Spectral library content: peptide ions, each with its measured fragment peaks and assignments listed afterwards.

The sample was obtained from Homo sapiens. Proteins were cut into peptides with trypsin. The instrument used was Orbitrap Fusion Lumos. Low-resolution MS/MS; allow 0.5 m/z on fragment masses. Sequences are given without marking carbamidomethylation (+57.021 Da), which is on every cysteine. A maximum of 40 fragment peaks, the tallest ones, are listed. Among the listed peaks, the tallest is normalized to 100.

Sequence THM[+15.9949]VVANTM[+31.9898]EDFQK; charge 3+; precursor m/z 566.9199
239.17=22.96% b2
297.24=19.09%
325.24=25.93%
421.25=40.53%
422.33=30.15% y3
430.28=56.45%
435.98=19.06% b8²⁺
438.30=19.74%
448.23=32.20%
456.60=24.76%
466.03=21.06% y7²⁺
485.28=39.67% b4
514.44=19.93%
522.21=28.74%
523.24=18.76%
537.37=30.76% y4
540.26=19.30%
549.27=81.59%
550.20=100.00%
558.31=83.06% y9²⁺
559.08=31.52%
576.29=55.96%
577.35=19.23%
584.31=73.54% b5
585.24=23.06% b5 13C
655.32=60.55% b6
656.36=21.28% b6 13C
666.33=62.45% y5
667.30=25.68% y5 13C
678.27=70.21%
686.33=34.77%
704.44=27.12%
722.31=38.92%
769.43=54.25% b7
791.45=79.44%
792.39=26.83%
818.45=25.76%
829.48=42.90% y6
830.49=20.07% y6 13C
930.37=20.65% y7
Match confidence: fairly confident